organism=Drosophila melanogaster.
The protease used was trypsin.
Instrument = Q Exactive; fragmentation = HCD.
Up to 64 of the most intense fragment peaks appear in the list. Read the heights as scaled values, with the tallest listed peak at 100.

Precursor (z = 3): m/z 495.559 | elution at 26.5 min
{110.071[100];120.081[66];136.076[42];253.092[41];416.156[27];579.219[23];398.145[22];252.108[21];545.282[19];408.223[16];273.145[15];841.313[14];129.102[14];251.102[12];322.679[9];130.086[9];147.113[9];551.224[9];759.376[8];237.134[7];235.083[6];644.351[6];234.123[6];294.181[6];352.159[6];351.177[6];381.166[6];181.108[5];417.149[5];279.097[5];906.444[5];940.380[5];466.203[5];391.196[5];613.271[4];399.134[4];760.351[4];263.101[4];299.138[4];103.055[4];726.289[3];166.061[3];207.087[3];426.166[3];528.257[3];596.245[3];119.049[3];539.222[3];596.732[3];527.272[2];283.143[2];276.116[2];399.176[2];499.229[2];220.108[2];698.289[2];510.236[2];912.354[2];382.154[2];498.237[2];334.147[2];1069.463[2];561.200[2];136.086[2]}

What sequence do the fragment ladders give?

Precursor neutral mass is 1483.655 Da (m/z 495.559, charge state 3+).

The y-ion series, read from the C-terminus, with a start of 19.018 (water plus a proton):
y1 147.113: +128.095 = K
y2 294.181: +147.068 = F
y3 408.223: +114.042 = N
y4 545.282: +137.059 = H
y5 644.351: +99.069 = V
y6 759.376: +115.025 = D
y7 906.444: +147.068 = F
Between the last y ion and the whole peptide (MH+): 578.22 = residues not identified by this step

b series (read from the N-terminus; start 1.007, a proton):
b2 253.092: +252.085 = a gap (could be D + H, in either order)
b3 416.156: +163.064 = Y
b4 579.219: +163.063 = Y
b5 726.289: +147.070 = F
b6 841.313: +115.024 = D
b7 940.380: +99.067 = V

Result: [gap 252.085]YYFDVHNFK, incomplete where a mass is shown.

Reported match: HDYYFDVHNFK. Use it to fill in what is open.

252.085 Da is HD, whose residues add up to 252.086.
The peptide's calculated mass is 1483.652 Da.

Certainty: 0.99
Identified fragments: H immonium = 110.07 | F immonium = 120.08 | Y immonium = 136.08 | b(2)+ = 253.09 | b(3)+ = 416.16 | b(4)+ = 579.22 | b(3)-H2O+ = 398.15 | internal HN = 252.11 | y(4)+ = 545.28 | y(3)+ = 408.22 | y(4)++ = 273.15 | b(6)+ = 841.31 | y(1)-H2O+ = 129.10 | internal DY-CO = 251.10 | y(5)++ = 322.68 | y(1)-NH3+ = 130.09 | y(1)+ = 147.11 | a(4)+ = 551.22 | y(6)+ = 759.38 | internal VH = 237.13 | b(2)-H2O+ = 235.08 | y(5)+ = 644.35 | y(2)+ = 294.18 | internal DVH = 352.16 | internal VHN = 351.18 | internal DY = 279.10 | y(7)+ = 906.44 | b(7)+ = 940.38 | internal DVHN = 466.20 | y(3)-NH3+ = 391.20 | internal FD = 263.10 | b(5)+ = 726.29 | internal YFD = 426.17 | y(4)-NH3+ = 528.26 | b(9)++ = 596.25 | b(8)++ = 539.22 | y(4)-H2O+ = 527.27 | internal HNF = 399.18 | internal FDVH = 499.23 | a(5)+ = 698.29